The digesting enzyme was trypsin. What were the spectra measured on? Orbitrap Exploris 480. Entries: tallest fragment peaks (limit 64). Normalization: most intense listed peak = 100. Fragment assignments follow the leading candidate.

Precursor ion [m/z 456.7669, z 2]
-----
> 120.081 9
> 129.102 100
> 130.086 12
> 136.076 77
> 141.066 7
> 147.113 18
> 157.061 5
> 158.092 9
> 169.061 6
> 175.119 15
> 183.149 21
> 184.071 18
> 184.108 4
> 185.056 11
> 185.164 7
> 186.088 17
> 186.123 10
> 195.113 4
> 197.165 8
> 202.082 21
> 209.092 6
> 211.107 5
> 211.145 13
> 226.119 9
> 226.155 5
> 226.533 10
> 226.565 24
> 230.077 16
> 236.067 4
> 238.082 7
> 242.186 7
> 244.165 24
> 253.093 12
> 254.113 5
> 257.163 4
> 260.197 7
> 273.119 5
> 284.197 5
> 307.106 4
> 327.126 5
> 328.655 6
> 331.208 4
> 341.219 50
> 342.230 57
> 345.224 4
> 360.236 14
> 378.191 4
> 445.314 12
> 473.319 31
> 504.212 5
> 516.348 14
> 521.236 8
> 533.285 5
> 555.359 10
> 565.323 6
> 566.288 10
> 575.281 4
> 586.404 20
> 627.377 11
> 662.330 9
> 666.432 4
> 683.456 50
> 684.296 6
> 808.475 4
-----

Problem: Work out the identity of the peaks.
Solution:
  129.102 y1-H2O
  130.086 y1-NH3
  147.113 y1
  202.082 a2
  230.077 b2
  284.197 LIG internal
  327.126 b3
  342.230 y6^2
  360.236 y3
  473.319 y4
  586.404 y5
  666.432 y6-NH3
  683.456 y6

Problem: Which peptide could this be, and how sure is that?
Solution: {"NDPLIGRK": "almost certain"}

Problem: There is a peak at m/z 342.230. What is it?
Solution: Peak m/z 342.230 -> y6^2: the last 6 residues (PLIGRK), charge 2+.

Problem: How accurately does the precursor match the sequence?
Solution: The calculated m/z comes out at 456.7667, for an error of +0.4 ppm.